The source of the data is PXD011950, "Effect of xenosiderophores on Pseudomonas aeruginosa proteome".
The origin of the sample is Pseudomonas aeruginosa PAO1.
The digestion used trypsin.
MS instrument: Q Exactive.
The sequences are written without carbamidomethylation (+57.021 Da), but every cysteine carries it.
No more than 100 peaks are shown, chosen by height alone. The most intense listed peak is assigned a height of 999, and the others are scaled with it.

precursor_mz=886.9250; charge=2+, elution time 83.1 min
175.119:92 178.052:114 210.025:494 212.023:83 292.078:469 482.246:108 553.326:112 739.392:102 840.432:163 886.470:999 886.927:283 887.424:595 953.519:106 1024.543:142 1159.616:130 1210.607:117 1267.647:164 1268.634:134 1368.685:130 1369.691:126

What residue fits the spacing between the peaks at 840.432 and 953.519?
Gap of 113.087 observed, consistent with residue mass 113.084 for leucine or isoleucine (L/I).

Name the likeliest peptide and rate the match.
MCITGGEALTGEHLQR (very strong, 99%)

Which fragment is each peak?
y1 (175.119) | b2 (292.078) | y4 (553.326) | y6 (739.392) | y7 (840.432) | prec^2+ (886.927) | prec^2+ 13C (887.424) | y8 (953.519) | y9 (1024.543) | y11 (1210.607) | y12 (1267.647) | y13 (1368.685) | y13 13C (1369.691)

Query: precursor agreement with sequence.
By calculation the m/z is 886.9245, which means an error of +0.5 ppm.

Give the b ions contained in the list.
b2.